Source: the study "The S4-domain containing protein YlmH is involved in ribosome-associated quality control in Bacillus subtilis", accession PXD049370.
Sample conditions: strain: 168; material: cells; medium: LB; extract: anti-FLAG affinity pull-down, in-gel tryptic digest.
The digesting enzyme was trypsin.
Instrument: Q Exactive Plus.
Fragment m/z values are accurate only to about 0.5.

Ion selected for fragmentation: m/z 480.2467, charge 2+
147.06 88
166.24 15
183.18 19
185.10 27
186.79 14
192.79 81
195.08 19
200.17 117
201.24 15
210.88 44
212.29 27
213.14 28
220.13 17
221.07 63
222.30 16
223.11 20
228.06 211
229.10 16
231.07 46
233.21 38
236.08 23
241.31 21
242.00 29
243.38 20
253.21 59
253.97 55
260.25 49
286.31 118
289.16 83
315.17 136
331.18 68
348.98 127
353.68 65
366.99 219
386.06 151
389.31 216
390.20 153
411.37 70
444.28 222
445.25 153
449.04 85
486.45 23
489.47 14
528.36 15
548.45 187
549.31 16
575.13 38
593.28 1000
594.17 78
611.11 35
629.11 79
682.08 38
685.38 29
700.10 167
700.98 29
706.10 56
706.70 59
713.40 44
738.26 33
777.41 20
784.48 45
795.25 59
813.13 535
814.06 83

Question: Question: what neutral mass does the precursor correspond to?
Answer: The calculation (m/z − 1.00728) × 2 returns 958.479 Da.

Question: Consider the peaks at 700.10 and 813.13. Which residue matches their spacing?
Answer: The interval measures 113.03 and matches leucine or isoleucine (L/I), residue mass 113.08.

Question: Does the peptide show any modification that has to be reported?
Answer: Yes, the peptide has cyclisation to pyroglutamate on the N-terminus and oxidation on M6.

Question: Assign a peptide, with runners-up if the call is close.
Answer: (-17.03)-QAALDM(+15.99)ALK (99%)

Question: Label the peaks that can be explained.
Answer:
147.06 y1
260.25 y2
331.18 y3
593.28 y5
353.68 y6++
389.31 y7++
366.99 b4
629.11 b6
700.10 b7
813.13 b8
242.00 y2-H2O
575.13 y5-H2O
236.08 b3-H2O
348.98 b4-H2O
611.11 b6-H2O
682.08 b7-H2O
795.25 b8-H2O
594.17 y5 M+1
700.98 b7 M+1
814.06 b8 M+1